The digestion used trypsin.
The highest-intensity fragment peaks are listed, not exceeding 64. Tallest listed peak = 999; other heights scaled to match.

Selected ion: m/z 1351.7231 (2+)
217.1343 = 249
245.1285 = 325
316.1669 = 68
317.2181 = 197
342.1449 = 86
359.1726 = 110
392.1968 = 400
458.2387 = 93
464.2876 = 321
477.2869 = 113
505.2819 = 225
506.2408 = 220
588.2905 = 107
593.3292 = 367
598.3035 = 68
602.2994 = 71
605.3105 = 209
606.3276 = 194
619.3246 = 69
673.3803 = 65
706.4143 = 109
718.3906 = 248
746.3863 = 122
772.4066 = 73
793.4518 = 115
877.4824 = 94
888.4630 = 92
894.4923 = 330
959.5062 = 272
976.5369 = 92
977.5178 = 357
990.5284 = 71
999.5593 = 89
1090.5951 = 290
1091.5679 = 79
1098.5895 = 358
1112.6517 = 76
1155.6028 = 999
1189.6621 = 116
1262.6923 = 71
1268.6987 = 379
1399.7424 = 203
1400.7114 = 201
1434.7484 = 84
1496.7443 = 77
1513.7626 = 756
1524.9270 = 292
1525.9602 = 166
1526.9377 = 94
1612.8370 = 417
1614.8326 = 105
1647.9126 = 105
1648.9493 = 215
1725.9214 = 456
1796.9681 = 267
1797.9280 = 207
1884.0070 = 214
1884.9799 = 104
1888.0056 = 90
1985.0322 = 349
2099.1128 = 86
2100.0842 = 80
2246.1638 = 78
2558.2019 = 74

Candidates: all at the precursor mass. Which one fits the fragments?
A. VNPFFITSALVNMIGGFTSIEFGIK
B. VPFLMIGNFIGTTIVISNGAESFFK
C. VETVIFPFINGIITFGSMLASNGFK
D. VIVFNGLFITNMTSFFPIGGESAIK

Answer A: VNPFFITSALVNMIGGFTSIEFGIK.

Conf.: 99%
Fragment assignments:
317.2181	y3
464.2876	y4
593.3292	y5
706.4143	y6
793.4518	y7
894.4923	y8
1098.5895	y10
1155.6028	y11
1268.6987	y12
1399.7424	y13
1513.7626	y14
1612.8370	y15
1725.9214	y16
1796.9681	y17
1884.0070	y18
1985.0322	y19
458.2387	b4
605.3105	b5
718.3906	b6
977.5178	b9
1090.5951	b10
1189.6621	b11
1434.7484	b13
877.4824	y8-NH3
1496.7443	y14-NH3
588.2905	b5-NH3
888.4630	b8-H2O
959.5062	b9-H2O
217.1343	int PF-CO
245.1285	int PF
359.1726	int NPF
392.1968	int PFF
505.2819	int PFFI
506.2408	int NPFF
606.3276	int PFFIT